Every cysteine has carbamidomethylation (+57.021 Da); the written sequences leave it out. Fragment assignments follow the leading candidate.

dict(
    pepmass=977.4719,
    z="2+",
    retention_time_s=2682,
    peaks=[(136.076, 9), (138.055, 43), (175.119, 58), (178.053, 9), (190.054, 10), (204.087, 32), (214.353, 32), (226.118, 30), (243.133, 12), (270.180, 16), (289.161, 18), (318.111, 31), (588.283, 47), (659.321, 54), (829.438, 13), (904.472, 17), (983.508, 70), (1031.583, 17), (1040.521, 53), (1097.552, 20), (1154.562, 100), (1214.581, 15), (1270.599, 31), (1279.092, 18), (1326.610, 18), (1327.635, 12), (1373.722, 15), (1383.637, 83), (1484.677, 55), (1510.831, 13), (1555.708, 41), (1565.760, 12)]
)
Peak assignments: 175.119 is y1, 289.161 is y3, 588.283 is y8, 659.321 is y9, 983.508 is y13, 1040.521 is y14, 1097.552 is y15, 1154.562 is y16, 1326.610 is y18, 1383.637 is y19, 1484.677 is y20, 1555.708 is y21, 270.180 is b3, 243.133 is IE internal
Putative peptide: GVIEATGGDGGGPGGLAGGGGAGGR
How sure: very high, 99%
Other candidates: n/a
Modifications: none | Precursor mass error: -0.4 ppm | Matched intensity: 64% | Bond coverage: 13 of 24 | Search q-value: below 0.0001 | Source protein: F5/8 type C domain-containing protein (DPMN_003957, A0A9D4MPW6) | Species: Dreissena polymorpha

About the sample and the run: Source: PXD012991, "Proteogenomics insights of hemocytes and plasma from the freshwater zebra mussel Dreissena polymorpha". Material from Dreissena polymorpha was analysed. For digestion, trypsin was used. For these measurements the instrument was Q Exactive.